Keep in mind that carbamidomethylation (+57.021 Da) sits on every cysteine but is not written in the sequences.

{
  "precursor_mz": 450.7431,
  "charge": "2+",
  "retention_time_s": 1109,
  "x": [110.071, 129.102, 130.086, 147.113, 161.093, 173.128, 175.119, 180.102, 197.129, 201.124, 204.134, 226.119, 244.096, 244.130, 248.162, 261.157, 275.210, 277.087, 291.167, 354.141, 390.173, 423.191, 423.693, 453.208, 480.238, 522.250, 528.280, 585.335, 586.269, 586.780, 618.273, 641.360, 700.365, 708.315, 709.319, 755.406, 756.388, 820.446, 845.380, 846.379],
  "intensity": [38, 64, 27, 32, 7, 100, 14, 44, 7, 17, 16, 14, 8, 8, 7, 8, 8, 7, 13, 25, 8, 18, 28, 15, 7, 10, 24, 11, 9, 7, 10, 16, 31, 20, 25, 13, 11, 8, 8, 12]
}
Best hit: SLDTHVTK (98%)
Modifications: none | Chemical formula: C38H65N11O14 | Calculated mass: 899.4712 Da | Mass error: +0.4 ppm | Intensity explained: 49% | Bonds covered: 4 of 7 | Observed mass: 899.472 Da
Fragment matches:
m/z 173.128: a2
m/z 129.102: y1-18
m/z 110.071: imm. H
m/z 147.113: y1
m/z 700.365: y6
m/z 130.086: y1-17
m/z 354.141: internal-DTH
m/z 201.124: b2
m/z 453.208: internal-DTHV
m/z 585.335: y5
m/z 248.162: y2
Probable co-eluting peptide: LM(+15.99)ELHGEGSSSGK, charge 3, m/z 449.88; its peaks: y2 204.134, y3 291.167, b3 390.173, y6 522.250, y8 708.315, y9 845.380

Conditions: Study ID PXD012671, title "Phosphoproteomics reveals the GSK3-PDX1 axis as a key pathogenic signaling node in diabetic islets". Species listed for the study: Homo sapiens and Mus musculus. Sample details: material: pancreatic islets. Peptides were produced with trypsin as the protease. Run on Q Exactive, fragmented with HCD.